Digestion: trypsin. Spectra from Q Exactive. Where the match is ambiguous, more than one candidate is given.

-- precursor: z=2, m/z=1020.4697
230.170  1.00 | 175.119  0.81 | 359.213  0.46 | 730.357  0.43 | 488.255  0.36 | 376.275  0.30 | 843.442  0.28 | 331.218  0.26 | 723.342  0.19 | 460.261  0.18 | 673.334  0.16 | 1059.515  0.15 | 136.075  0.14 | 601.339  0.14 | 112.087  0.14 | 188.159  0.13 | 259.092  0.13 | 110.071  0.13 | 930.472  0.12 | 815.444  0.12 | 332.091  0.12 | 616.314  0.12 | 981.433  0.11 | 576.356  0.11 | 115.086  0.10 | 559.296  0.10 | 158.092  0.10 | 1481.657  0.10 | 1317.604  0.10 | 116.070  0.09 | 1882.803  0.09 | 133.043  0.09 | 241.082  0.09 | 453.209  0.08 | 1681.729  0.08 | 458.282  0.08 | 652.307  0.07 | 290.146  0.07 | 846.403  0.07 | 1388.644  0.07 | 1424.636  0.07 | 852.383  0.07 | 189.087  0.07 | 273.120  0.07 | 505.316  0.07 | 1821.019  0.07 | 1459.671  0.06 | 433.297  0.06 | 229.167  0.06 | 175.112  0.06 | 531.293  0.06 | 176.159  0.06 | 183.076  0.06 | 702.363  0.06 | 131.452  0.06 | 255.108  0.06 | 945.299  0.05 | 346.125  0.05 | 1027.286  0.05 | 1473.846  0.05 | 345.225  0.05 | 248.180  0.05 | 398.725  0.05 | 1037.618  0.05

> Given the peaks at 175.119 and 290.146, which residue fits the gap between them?
The spacing of 115.027 matches aspartate (D), whose residue mass is 115.027.

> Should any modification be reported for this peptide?
Yes, this peptide carries a TMT 6/10/11-plex tag on the N-terminus.

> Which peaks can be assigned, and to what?
175.119 → y1
290.146 → y2
453.209 → y3
652.307 → y5
723.342 → y6
852.383 → y7
981.433 → y8
1424.636 → y13
1481.657 → y14
1681.729 → y16
359.213 → b1
488.255 → b2
559.296 → b3
616.314 → b4
673.334 → b5
730.357 → b6
843.442 → b7
930.472 → b8
1059.515 → b9
1317.604 → b11
1388.644 → b12
1459.671 → b13
158.092 → y1-NH3
273.120 → y2-NH3
331.218 → a1
460.261 → a2
531.293 → a3
702.363 → a6
815.444 → a7
241.082 → internal EE-H2O
259.092 → internal EE
346.125 → internal SEE
112.087 → imm. R-NH3
136.075 → imm. Y
230.170 → cleaved tag

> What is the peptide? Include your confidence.
(+229.16)-EEAGGGISEEEAAQYDR - secure